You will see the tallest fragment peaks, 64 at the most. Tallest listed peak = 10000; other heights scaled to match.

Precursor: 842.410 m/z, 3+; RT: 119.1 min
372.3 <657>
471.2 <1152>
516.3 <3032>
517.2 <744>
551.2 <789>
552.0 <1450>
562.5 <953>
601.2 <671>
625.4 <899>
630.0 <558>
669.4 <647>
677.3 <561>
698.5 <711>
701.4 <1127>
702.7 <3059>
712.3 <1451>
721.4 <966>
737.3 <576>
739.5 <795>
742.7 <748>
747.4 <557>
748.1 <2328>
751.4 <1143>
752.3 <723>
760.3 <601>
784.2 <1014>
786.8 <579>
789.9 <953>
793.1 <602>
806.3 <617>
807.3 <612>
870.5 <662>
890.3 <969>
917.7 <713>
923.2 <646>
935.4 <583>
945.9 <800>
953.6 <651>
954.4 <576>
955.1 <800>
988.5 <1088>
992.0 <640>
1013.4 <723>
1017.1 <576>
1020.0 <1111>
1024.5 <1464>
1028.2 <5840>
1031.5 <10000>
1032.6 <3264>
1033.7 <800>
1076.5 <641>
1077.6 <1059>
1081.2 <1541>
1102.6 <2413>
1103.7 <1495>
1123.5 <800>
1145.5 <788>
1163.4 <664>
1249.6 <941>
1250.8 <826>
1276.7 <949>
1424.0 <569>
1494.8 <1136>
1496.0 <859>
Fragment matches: y4 551.2 | y6 +GI 721.4 | y9 +PVN 1031.5 | y9^2+ 516.3 | y10 +A 1102.6 | y10^2+ 552.0 | y11 +F 1249.6 | y11^2+ 625.4 | y17^2+ 890.3 | y19^2+ +FE 1028.2 | y20^2+ +V 1077.6 | b4 372.3 | b5 +V 471.2 | b7 +FE 747.4 | b12 1163.4 | b13 +L 1276.7 | b14^2+ +F 712.3 | b15 +A 1494.8 | b15^2+ 748.1 | b21^2+ 1081.2 | b6-NH3 601.2 | b12-H2O 1145.5 | b20^2+ or b10-NH3 988.5 | y9 M+1 1032.6 | y10 M+1 1103.7 | b15 M+1 1496.0
Plausible peptides:
#1 DNAAVFEGNSGTLFAPVNGIWSMK, probability 0.90
Share of listed intensity explained: 60%
Bonds covered: 10 of 23
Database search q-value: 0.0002
Species: Schizosaccharomyces pombe
Precursor neutral mass: 2524.208 Da
Residues the ladder does not order: D1-A4, F6-E7, G8-T12, P16-N18, G19-I20, S22-K24

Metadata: The biological source of the sample is Schizosaccharomyces pombe OY26. The sample: strain: oy26; material: whole cell lysate; extract: in-gel digest with AspN. The digesting enzyme was Asp-N. Precursors were fragmented using CID; instrument: LTQ Orbitrap Elite. The fragment scans are low resolution (about ±0.5 m/z).